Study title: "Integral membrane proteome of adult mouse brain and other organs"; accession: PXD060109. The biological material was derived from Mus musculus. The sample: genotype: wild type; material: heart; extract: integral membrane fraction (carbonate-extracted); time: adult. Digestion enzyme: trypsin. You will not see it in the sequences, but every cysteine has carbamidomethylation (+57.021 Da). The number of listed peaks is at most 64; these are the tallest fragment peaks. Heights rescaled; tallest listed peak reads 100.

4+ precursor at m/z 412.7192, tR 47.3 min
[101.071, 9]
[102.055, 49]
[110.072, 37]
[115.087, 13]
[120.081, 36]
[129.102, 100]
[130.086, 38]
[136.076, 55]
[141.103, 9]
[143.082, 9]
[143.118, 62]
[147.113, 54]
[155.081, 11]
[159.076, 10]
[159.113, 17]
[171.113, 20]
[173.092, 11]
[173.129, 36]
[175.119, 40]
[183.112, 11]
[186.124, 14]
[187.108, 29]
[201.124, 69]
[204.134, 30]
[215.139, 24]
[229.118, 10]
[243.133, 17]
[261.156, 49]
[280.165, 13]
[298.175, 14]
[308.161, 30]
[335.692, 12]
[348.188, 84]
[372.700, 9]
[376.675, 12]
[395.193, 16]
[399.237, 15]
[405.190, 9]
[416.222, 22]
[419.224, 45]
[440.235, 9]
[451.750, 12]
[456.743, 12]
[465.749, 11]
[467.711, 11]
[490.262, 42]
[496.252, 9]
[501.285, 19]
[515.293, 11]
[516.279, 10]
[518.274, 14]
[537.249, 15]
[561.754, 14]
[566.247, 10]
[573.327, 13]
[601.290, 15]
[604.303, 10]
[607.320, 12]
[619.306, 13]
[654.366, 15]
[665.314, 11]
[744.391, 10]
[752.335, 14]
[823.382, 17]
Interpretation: KSDGKIDVSVEAASGGK (prob. 99%)
Mass error: +0.1 ppm
Explained intensity: 42%
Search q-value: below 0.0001
Residues whose order the peaks leave open: K1-K5, I6-D7, V8-S9
Fragment matches: 129.102 -> y1-H2O, 348.188 -> y4, 147.113 -> y1, 261.156 -> y3, 102.055 -> imm. E, 419.224 -> y5, 490.262 -> y6, 130.086 -> y1-NH3, 204.134 -> y2, 187.108 -> y2-NH3, 601.290 -> y7-H2O, 186.124 -> y2-H2O, 619.306 -> y7, 456.743 -> b9-H2O²⁺, 465.749 -> b9²⁺, 744.391 -> b7, 516.279 -> b5, 372.700 -> b7²⁺